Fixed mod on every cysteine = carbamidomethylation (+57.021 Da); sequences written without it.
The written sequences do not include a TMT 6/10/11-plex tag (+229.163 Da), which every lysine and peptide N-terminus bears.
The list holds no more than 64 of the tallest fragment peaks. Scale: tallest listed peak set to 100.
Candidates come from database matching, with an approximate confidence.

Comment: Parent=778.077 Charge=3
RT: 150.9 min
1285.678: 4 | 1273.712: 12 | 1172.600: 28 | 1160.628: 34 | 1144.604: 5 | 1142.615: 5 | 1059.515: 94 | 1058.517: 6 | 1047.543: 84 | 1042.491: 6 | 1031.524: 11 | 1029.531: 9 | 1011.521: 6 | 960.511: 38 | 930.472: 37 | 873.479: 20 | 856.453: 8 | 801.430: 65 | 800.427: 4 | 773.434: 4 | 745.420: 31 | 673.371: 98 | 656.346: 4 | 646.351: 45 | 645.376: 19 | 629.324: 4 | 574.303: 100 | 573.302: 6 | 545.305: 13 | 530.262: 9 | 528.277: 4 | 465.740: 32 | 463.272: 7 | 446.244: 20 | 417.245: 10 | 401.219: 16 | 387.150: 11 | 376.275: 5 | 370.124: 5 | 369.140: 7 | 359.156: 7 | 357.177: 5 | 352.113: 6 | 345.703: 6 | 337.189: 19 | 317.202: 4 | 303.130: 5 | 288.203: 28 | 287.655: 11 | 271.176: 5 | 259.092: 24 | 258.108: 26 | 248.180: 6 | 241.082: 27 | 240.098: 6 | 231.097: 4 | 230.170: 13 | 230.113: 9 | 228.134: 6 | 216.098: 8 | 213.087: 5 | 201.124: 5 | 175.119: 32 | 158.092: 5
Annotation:
175.119	y1 +R
288.203	y2 +L
417.245	y3 +E
545.305	y4 +Q
646.351	y5 +T
745.420	y6 +V
873.479	y7 +Q
960.511	y8 +S
1047.543	y9 +S
1160.628	y10 +L
1273.712	y11 +L
317.202	b1 +S
446.244	b2 +E
574.303	b3 +Q
673.371	b4 +V
801.430	b5 +Q
930.472	b6 +E
1059.515	b7 +E
1172.600	b8 +L
1285.678	b9 +L
158.092	y1-NH3
271.176	y2-NH3
528.277	y4-NH3
629.324	y5-NH3
856.453	y7-NH3
1029.531	y9-H2O
1142.615	y10-H2O
656.346	b4-NH3
1042.491	b7-NH3
645.376	a4
773.434	a5
1031.524	a7
1144.604	a8
201.124	int(LS)
216.098	int(SQ)
228.134	int(QV)
230.113	int(TQ)
231.097	int(EE-CO)
240.098	int(EQ-H2O)
241.082	int(EE-H2O)
258.108	int(EQ)
259.092	int(EE)
303.130	int(SSQ)
357.177	int(EQV)
359.156	int(TQE)
369.140	int(QEE-H2O)
387.150	int(QEE)
230.170	whole tag
Best match: SEQVQEELLSSQVTQELR [99%]
Mods: only the fixed ones; Intensity explained: 88%; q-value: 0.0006; Species: Homo sapiens; Peptide ends: one end was not made by the enzyme; Residues whose order the peaks leave open: none

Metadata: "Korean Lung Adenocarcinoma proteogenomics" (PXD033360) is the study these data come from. Species: Homo sapiens. The sample: material: lung tissue; clinical group: never-smoker lung adenocarcinoma without EGFR or ALK alteration; extract: tryptic peptides, high-pH reversed-phase fraction, global proteome; fraction: 10. Peptides were generated by digestion with trypsin. Acquired on Q Exactive with HCD.